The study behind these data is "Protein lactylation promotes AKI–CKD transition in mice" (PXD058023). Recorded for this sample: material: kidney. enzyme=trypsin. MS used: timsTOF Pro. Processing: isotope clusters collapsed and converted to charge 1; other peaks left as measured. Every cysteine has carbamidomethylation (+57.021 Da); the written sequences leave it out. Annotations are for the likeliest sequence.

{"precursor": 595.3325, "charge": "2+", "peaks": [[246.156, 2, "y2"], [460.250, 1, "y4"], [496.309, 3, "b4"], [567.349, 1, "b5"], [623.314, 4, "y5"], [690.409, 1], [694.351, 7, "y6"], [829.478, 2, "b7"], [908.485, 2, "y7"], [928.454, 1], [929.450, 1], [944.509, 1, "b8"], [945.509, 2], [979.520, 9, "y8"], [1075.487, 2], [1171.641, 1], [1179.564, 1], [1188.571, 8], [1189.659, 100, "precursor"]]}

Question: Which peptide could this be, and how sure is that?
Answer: PIAK(+86.04)AYVDAR, very likely, 90%